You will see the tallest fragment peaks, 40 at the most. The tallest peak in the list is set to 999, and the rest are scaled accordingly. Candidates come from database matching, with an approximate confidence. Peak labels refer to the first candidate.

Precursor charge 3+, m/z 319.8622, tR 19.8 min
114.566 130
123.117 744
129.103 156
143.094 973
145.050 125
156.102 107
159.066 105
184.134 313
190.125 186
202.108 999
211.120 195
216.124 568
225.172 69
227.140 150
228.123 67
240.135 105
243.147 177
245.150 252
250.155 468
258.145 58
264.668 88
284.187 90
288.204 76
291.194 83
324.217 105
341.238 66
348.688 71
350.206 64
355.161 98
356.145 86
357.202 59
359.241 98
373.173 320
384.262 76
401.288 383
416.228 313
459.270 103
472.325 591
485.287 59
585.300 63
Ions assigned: 240.135 = b2-H2O | 258.145 = b2 | 348.688 = b6-NH3++ | 355.161 = b3-H2O | 356.145 = b3-NH3 | 357.202 = b6++ | 373.173 = b3 | 384.262 = y3-NH3 | 401.288 = y3 | 472.325 = y4
Leading candidate: KEDLARLL
Confidence: 99%
PTMs: none
Chemical formula: C42H76N12O13
Error: -0.7 ppm
Backbone bonds with an ion: 5 of 7
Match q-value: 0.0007
Peptide ends: one end was not made by the enzyme
Order taken from the database: K1-E2

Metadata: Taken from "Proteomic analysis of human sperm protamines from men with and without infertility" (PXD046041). Organism: Homo sapiens. Proteolysis was carried out with chymotrypsin. Instrument: Orbitrap Fusion Lumos.